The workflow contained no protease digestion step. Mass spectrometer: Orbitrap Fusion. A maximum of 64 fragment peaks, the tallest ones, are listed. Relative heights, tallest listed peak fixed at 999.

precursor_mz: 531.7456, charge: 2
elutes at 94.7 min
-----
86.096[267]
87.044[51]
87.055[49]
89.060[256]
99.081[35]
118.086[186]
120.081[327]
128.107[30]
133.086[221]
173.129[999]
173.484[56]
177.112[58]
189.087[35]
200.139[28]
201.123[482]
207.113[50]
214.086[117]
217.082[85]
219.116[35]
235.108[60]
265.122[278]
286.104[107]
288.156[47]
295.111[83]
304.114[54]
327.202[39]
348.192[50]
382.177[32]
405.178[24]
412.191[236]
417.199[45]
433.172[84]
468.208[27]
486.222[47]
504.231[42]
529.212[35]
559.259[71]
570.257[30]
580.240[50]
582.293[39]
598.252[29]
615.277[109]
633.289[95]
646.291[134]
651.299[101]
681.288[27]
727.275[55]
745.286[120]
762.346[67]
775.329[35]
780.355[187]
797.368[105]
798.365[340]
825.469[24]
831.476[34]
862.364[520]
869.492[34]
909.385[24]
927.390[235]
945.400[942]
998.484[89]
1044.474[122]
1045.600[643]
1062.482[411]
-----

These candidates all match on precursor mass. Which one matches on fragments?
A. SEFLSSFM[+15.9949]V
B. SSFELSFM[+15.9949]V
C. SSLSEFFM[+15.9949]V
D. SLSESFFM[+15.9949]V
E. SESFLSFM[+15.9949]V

The answer is D, SLSESFFM[+15.9949]V. Matching the b and y ions to the spectrum gives 7 for A, 6 for B, 10 for C, 14 for D and 8 for E.

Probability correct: 0.99
Explained peaks: y1+ 118.086 | y2+ 265.122 | y3+ 412.191 | y4+ 559.259 | y5+ 646.291 | y6+ 775.329 | y7+ 862.364 | b2+ 201.123 | b3+ 288.156 | b4+ 417.199 | b5+ 504.231 | b6+ 651.299 | b7+ 798.365 | b8+ 945.400 | y3-CH4SO+ 348.192 | y5-CH4SO+ 582.293 | b5-H2O+ 486.222 | b6-H2O+ 633.289 | b7-H2O+ 780.355 | b8-H2O+ 927.390 | a2+ 173.129 | precursor+ 1062.482 | internal-SE-CO 189.087 | internal-SF-CO 207.113 | internal-SE 217.082 | internal-SF 235.108 | internal-SES-H2O 286.104 | internal-FM[+15.9949] 295.111 | internal-SES 304.114 | internal-SFF 382.177 | internal-SFFM[+15.9949] 529.212 | imm(L/I) 86.096 | imm(F) 120.081